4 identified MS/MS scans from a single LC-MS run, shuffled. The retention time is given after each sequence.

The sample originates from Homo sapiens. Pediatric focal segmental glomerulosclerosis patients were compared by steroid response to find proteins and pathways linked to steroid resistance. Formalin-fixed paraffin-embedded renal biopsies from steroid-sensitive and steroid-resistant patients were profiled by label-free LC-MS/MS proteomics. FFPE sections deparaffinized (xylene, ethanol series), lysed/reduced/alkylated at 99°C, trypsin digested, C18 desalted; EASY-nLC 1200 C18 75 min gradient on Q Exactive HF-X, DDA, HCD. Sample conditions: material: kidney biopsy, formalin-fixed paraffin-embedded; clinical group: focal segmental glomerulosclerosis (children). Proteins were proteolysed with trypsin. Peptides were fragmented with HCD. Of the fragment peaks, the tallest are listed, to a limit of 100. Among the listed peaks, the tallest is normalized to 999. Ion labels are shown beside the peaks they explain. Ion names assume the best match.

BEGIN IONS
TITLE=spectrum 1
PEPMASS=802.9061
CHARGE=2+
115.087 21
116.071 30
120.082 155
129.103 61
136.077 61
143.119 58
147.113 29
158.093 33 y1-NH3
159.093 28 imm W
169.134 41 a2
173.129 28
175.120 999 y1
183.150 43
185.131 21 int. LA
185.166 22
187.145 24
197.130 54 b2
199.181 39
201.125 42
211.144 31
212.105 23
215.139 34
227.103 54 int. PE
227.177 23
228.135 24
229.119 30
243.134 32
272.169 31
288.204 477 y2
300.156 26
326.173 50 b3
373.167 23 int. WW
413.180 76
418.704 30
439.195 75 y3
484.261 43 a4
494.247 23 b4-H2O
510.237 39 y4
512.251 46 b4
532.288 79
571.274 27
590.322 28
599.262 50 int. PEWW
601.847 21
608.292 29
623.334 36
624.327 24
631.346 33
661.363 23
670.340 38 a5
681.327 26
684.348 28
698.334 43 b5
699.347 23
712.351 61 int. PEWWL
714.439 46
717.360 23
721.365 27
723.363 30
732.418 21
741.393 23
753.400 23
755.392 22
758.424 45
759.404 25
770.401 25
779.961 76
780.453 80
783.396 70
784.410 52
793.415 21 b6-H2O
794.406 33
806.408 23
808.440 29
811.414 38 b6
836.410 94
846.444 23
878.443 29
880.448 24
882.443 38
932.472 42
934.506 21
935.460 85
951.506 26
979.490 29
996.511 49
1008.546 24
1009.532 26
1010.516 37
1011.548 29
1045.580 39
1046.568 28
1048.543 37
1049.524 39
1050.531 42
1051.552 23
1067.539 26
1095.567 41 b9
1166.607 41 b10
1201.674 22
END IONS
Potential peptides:
* VPEWWLANVAC[+47.9847]LR [high]
RT: 69.5 min

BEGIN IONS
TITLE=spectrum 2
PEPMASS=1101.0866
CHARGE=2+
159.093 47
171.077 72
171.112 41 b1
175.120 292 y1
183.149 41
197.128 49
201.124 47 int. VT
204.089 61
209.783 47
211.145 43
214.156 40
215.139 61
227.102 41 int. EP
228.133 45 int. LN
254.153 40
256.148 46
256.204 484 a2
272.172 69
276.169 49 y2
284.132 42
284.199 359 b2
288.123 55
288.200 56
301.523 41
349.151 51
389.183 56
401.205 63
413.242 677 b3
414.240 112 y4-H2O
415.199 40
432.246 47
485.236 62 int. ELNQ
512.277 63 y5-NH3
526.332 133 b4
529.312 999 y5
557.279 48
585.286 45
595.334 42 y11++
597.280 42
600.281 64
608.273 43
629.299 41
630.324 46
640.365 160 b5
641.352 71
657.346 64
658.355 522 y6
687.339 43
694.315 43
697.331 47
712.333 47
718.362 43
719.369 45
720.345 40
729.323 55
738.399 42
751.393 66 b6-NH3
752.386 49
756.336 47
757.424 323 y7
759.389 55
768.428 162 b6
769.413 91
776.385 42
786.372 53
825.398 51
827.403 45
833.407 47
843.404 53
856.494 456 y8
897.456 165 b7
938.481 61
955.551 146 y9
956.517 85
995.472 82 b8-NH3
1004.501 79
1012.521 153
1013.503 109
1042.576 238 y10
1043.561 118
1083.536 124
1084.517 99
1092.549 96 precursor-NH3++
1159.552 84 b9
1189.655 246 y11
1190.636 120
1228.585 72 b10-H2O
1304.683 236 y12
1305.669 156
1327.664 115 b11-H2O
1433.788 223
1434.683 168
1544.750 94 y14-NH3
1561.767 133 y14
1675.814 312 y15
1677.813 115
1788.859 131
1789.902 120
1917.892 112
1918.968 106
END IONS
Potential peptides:
* [+57.0215]-ILELNQEDFSVVVEPGVTR [high]
RT: 59.5 min

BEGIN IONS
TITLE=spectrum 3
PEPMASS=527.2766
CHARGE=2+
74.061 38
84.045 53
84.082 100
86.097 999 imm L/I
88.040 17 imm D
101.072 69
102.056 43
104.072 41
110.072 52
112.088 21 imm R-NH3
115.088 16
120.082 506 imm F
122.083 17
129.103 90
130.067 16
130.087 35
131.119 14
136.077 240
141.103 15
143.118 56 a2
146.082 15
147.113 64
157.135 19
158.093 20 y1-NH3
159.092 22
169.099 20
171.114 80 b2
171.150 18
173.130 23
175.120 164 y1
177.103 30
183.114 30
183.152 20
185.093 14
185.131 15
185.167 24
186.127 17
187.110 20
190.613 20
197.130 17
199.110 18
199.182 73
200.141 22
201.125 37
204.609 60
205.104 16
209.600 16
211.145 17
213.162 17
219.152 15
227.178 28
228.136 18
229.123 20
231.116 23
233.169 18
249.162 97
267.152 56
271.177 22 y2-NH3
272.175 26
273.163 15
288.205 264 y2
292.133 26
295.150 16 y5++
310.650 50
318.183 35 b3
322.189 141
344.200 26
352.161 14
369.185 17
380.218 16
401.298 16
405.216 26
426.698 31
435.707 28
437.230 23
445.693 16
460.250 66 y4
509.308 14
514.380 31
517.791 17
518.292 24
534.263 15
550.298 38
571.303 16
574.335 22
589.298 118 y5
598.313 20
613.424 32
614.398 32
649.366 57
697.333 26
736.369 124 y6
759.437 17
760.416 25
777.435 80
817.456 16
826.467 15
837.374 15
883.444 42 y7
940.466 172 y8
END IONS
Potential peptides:
* IGFFQ[+0.9840]GDIR [very high]
RT: 35.3 min

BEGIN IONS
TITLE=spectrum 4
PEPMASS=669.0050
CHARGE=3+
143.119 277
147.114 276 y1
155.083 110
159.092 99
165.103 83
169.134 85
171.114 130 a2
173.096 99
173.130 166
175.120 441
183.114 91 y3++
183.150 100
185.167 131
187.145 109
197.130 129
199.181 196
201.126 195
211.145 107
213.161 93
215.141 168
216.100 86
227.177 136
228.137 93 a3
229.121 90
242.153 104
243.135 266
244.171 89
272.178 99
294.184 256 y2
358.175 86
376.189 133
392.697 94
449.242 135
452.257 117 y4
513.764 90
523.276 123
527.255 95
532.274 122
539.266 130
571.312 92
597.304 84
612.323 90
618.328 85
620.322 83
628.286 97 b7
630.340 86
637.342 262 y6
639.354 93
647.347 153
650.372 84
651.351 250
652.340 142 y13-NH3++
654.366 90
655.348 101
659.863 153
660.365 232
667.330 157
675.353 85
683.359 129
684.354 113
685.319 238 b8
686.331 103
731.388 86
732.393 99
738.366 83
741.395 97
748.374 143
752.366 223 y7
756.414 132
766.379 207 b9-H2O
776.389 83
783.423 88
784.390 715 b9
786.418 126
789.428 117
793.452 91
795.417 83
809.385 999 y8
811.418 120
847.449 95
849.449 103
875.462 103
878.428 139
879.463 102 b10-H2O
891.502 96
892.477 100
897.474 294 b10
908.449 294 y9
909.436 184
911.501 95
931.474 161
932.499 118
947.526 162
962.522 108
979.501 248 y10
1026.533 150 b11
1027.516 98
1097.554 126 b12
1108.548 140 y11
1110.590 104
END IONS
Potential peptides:
* TPGSDVAGVIEAVGDNASAFK [very high]
RT: 54.6 min